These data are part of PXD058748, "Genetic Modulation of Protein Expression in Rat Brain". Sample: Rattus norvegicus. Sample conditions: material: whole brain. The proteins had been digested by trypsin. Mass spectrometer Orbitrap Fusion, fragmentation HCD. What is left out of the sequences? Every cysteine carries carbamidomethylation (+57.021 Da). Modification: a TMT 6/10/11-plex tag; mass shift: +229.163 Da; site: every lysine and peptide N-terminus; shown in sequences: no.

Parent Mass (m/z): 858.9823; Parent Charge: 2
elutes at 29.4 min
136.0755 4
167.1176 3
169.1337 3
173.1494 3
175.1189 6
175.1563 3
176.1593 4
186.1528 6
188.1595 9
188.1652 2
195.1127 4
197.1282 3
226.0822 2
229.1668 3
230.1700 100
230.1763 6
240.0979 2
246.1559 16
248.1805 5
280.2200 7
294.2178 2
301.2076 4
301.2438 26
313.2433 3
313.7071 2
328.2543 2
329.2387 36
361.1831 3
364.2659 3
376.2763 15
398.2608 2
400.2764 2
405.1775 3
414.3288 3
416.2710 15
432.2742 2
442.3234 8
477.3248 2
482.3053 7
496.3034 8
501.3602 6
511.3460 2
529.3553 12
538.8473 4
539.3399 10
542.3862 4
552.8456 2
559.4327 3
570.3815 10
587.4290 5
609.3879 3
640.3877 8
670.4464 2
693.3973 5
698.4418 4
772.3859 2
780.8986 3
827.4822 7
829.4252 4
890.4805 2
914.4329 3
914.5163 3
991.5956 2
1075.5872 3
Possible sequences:
1) VIQQESYTYK (99%)
Modifications: only the fixed ones
Chemical formula: C73[13C]8H127N15[15N]2O23
Error: +0.0 ppm
Matched intensity: 54%
Backbone bonds with an ion: 9 of 9
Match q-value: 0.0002
Measured neutral mass: 1715.950 Da
Order not shown by the fragments: none
Ions assigned: 376.2763 -> y1 | 539.3399 -> y2 | 640.3877 -> y3 | 890.4805 -> y5 | 329.2387 -> b1 | 442.3234 -> b2 | 570.3815 -> b3 | 698.4418 -> b4 | 827.4822 -> b5 | 914.5163 -> b6 | 301.2438 -> a1 | 414.3288 -> a2 | 542.3862 -> a3 | 670.4464 -> a4 | 136.0755 -> imm. Y | 230.1700 -> tag ion